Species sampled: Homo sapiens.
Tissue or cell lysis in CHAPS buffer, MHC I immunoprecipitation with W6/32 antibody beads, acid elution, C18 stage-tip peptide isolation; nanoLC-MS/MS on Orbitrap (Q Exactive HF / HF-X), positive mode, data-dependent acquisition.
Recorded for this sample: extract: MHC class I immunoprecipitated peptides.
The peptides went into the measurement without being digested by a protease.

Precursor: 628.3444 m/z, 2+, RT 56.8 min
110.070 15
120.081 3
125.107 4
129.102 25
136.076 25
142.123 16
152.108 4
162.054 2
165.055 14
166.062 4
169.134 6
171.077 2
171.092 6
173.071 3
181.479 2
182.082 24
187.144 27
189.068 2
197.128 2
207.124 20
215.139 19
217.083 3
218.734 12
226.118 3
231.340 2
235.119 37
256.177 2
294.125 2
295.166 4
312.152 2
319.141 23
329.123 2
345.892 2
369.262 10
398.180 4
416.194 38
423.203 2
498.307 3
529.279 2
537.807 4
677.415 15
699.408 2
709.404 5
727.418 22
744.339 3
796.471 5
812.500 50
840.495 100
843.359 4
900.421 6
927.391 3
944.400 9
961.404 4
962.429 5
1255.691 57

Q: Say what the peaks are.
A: 182.08 y1+, 319.14 y2+, 416.19 y3+, 529.28 y4+, 256.18 b2+, 369.26 b3+, 498.31 b4+, 727.42 b7+, 840.50 b8+, 537.81 b10++, 709.40 b7-H2O+, 812.50 a8+, 1255.69 parent+, 187.14 int(TL-CO), 197.13 int(TL-H2O), 207.12 int(PH-CO), 215.14 int(TL), 235.12 int(PH), 110.07 H immonium, 136.08 Y immonium

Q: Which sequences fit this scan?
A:
1. RVLEAGTLPHY, 99%

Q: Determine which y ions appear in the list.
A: y1, y2, y3 and y4.

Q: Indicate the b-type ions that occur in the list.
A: b2, b3, b4, b7, b8 and b10.

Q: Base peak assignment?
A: Peak at m/z 840.495, assigned b8+: the first 8 residues (RVLEAGTL), charge 1+.

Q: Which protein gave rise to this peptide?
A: Transmembrane protein 102 (TMEM102, Q8N9M5), residues 443 to 453.